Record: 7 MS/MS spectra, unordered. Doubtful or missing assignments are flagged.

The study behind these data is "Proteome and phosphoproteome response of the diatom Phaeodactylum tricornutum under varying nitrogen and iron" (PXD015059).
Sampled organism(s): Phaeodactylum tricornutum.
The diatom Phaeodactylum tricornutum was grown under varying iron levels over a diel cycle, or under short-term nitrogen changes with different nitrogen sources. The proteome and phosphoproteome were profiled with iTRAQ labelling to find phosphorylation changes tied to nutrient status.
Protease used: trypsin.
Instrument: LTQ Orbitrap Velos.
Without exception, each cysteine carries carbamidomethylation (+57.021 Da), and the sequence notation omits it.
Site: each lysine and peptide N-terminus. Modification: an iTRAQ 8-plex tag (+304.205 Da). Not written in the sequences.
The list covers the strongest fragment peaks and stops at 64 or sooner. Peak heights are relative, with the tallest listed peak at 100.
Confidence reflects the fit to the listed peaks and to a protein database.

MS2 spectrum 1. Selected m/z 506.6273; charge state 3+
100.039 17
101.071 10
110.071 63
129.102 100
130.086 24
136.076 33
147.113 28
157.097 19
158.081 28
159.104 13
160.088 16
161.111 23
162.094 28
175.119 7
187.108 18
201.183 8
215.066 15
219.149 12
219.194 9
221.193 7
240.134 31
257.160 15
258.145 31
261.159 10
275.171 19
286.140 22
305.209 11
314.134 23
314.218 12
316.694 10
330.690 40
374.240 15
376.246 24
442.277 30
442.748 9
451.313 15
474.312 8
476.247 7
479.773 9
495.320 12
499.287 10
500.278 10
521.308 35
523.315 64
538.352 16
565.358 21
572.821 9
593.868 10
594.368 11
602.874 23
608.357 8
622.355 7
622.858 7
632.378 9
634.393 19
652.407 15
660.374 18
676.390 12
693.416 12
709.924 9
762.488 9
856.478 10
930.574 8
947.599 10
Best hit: AFHYQNK isolated at M+2 (99%)
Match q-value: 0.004
Taxon: Phaeodactylum tricornutum
Measured neutral mass: 1516.860 Da (M+2 peak)
Stretches of unproven order: none
Assigned peaks: 523.315 (b2); 110.071 (H immonium); 330.690 (b3^2); 136.076 (Y immonium); 376.246 (b1); 565.358 (y2); 660.374 (b3); 451.313 (y1); 495.320 (a2); 676.390 (y3-NH3); 693.416 (y3); 305.209 (cleaved tag); 500.278 (parent-NH3^3); 101.071 (Q immonium); 856.478 (y4); 632.378 (a3); 476.247 (b5^2)

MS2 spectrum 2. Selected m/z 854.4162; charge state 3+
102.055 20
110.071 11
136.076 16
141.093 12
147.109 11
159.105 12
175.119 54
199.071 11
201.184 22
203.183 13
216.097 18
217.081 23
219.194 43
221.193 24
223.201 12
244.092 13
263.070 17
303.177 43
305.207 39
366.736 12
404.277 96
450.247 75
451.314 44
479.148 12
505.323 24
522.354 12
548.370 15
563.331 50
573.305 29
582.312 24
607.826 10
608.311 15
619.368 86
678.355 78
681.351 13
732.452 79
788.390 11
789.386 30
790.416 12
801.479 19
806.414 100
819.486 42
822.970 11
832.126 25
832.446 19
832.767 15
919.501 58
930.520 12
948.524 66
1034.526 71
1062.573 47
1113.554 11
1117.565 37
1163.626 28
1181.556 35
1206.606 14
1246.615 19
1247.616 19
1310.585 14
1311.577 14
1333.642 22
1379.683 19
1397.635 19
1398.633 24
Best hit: VTNLSENTSEM[Oxidation]DLQDLFQR isolated at M+1 (99%)
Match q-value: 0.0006
Taxon: Phaeodactylum tricornutum
Measured neutral mass: 2560.227 Da (M+1 peak)
Stretches of unproven order: none
Assigned peaks: 806.414 (y6); 404.277 (b1); 619.368 (b3); 732.452 (b4); 678.355 (y5); 450.247 (y3); 1034.526 (y8); 948.524 (b6); 919.501 (y7); 175.119 (y1); 563.331 (y4); 1062.573 (b7); 303.177 (y2); 819.486 (b5); 1117.565 (y9-CH4SO); 1181.556 (y9); 789.386 (y6-NH3); 1163.626 (b8); 505.323 (b2); 1398.633 (y11+i); 217.081 (internal SE); 1333.642 (y11-CH4SO); 102.055 (E immonium); 801.479 (b5-H2O); 1379.683 (b10); 1397.635 (y11); 216.097 (internal TN); 263.070 (internal M[Oxidation]D); 1311.577 (y10+i); 1310.585 (y10); 244.092 (internal EN); 930.520 (b6-H2O); 788.390 (y6-H2O); 199.071 (internal SE-H2O)

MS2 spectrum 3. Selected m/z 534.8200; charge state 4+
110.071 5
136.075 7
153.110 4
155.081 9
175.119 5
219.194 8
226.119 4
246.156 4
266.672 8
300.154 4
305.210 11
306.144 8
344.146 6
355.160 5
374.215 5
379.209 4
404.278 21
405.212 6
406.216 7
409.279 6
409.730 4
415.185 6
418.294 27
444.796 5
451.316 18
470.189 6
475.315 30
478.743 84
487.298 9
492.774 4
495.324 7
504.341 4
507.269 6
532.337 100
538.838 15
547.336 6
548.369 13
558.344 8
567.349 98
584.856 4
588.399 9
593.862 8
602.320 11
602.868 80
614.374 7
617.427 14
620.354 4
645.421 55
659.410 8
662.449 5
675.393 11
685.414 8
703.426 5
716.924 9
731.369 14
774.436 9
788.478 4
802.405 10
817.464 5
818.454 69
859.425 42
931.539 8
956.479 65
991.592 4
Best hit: VALDDLAGSTAPLKR isolated at M+1 (99%)
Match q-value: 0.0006
Taxon: Phaeodactylum tricornutum
Measured neutral mass: 2135.251 Da (M+1 peak)
Stretches of unproven order: P12-K14
Assigned peaks: 567.349 (y8^2); 602.868 (y9^2); 818.454 (b5); 475.315 (b2); 404.278 (b1); 538.838 (y7^2); 305.210 (cleaved tag); 588.399 (b3); 774.436 (y12^2); 716.924 (y11^2); 593.862 (y9-H2O^2); 685.414 (b4-H2O); 558.344 (y8-H2O^2); 659.410 (y10^2); 931.539 (b6); 495.324 (y6^2); 409.279 (y4^2); 344.146 (internal LDD); 703.426 (b4); 175.119 (y1); 444.796 (y5^2); 300.154 (internal ALD)

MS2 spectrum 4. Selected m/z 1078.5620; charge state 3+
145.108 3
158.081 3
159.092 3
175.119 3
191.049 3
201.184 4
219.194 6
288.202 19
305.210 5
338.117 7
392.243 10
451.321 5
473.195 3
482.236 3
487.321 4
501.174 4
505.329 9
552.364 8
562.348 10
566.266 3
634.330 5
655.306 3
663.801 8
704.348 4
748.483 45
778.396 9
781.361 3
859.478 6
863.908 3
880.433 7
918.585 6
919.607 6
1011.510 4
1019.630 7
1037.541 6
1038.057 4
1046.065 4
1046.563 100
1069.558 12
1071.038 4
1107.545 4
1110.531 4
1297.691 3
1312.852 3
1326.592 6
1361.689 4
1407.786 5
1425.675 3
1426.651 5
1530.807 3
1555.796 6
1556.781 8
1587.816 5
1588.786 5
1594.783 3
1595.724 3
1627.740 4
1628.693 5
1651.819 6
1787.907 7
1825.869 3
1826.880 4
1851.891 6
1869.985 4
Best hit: DVDM[Oxidation]VTETDVSDVVSNWTGIPVTK isolated at M+2 (65%); else DVDM[Oxidation]VTETDVSDVVSN[Deamidated]WTGIPVTK isolated at M+1 (35%)
Taxon: Phaeodactylum tricornutum
Measured neutral mass: 3232.664 Da (M+2 peak)
Assigned peaks (top candidate): 748.483 (y4); 392.243 (a1); 552.364 (y2); 880.433 (b5); 1019.630 (y7); 918.585 (y6); 1326.592 (b9); 305.210 (cleaved tag); 451.321 (y1); 634.330 (b3); 1627.740 (b12); 1110.531 (b7); 1826.880 (b14+i); 781.361 (b4); 1425.675 (b10); 159.092 (W immonium); 1825.869 (b14)

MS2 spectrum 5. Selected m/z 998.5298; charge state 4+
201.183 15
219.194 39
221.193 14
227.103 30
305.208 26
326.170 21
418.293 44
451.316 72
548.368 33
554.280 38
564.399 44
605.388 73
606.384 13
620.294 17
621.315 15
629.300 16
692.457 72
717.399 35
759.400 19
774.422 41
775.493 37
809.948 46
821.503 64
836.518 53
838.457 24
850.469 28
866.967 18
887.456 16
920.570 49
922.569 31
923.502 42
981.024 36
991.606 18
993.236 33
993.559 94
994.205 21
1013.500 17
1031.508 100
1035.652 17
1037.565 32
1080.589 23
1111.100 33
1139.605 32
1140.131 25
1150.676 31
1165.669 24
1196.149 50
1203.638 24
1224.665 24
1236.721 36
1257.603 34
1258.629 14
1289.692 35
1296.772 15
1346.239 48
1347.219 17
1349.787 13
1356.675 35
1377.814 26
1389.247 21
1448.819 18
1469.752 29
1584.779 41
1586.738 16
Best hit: YGSFGAGSPEVLDPTTAEIDTDILASSAVQ[Deamidated]GALK isolated at M+1 (90%)
Taxon: Phaeodactylum tricornutum
Measured neutral mass: 3990.090 Da (M+1 peak)
Stretches of unproven order: Y1-F4, G5-A6, G7-S8, P9-E10, P14-I23, G31-A32
Assigned peaks: 1031.508 (b8); 451.316 (y1); 692.457 (y4); 821.503 (y5); 920.570 (y6); 564.399 (y2); 1584.779 (b13); 554.280 (internal PEVLD); 1236.721 (y10); 1356.675 (b11); 1257.603 (b10); 1469.752 (b12); 1165.669 (y9); 1203.638 (y21^2); 326.170 (internal PEV); 759.400 (b4); 991.606 (y7); 1013.500 (b8-H2O); 887.456 (b6); 1349.787 (y11)

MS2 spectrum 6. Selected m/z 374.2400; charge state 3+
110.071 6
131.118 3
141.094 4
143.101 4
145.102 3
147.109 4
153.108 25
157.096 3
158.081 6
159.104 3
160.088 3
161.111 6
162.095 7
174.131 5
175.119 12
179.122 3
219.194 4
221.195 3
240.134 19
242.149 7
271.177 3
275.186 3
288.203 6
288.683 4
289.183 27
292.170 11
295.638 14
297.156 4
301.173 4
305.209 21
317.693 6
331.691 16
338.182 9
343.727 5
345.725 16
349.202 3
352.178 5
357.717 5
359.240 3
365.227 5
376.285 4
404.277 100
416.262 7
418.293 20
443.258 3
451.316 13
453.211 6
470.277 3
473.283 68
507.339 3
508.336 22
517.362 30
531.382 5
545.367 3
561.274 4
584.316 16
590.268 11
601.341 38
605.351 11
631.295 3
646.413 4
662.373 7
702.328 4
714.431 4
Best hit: VIQGGALR isolated at M+3 (99%)
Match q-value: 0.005
Taxon: Phaeodactylum tricornutum
Measured neutral mass: 1119.698 Da (M+3 peak)
Stretches of unproven order: none
Assigned peaks: 404.277 (b1); 473.283 (y5); 601.341 (y6); 517.362 (b2); 584.316 (y6-NH3); 175.119 (y1); 416.262 (y4); 242.149 (internal IQ); 288.203 (y2); 357.717 (y7^2); 714.431 (y7); 376.285 (a1); 301.173 (y6^2); 271.177 (y2-NH3); 349.202 (y7-NH3^2); 359.240 (y3)

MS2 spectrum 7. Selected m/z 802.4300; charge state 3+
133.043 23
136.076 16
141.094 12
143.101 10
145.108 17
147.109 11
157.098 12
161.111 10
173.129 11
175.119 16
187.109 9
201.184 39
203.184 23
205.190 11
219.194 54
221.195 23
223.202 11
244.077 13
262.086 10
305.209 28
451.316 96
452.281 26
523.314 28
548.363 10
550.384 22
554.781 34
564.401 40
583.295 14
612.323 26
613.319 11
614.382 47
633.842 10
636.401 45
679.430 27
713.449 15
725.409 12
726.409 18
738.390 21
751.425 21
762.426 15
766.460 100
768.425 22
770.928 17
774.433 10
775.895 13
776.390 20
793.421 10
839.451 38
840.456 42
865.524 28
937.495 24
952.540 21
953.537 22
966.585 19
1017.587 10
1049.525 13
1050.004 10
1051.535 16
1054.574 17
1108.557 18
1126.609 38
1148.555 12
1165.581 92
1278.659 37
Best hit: FAIN[Deamidated]GENGGICTVSDLK isolated at M+1 (90%)
Taxon: Phaeodactylum tricornutum
Measured neutral mass: 2404.268 Da (M+1 peak)
Stretches of unproven order: G5-E6
Assigned peaks: 766.460 (y4); 451.316 (y1); 1165.581 (b9); 636.401 (b3); 564.401 (y2); 1126.609 (y7); 1278.659 (b10); 523.314 (b2); 865.524 (y5); 679.430 (y3); 452.281 (b1); 937.495 (b6); 133.043 (C(cam) immonium); 751.425 (b4); 966.585 (y6); 1108.557 (b8); 1051.535 (b7); 244.077 (internal CT-H2O); 1148.555 (b9-NH3); 262.086 (internal CT); 187.109 (internal VS)